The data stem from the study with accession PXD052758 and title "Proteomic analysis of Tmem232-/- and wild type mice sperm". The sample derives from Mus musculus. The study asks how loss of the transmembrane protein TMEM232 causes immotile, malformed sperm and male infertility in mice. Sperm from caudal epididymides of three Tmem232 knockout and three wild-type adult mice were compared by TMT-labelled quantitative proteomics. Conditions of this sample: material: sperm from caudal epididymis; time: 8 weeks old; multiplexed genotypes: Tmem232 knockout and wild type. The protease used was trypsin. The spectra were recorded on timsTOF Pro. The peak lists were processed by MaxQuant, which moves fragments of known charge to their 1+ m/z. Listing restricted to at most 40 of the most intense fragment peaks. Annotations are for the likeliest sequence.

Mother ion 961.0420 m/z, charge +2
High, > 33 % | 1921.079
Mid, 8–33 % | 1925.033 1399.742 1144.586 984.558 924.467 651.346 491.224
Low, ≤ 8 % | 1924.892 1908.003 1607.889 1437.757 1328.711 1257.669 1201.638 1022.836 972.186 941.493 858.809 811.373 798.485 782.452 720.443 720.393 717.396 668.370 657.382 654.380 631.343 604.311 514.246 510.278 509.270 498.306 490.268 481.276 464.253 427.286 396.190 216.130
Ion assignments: b4 (427.286), y6 (631.343), b7 (720.443), y11 (1201.638), y13 (1437.757), y15 (1607.889), p (1921.079)
Suggested sequence: SLILGHVSELLQGIDQAK, probability 55%
Precursor neutral mass: 1920.069 Da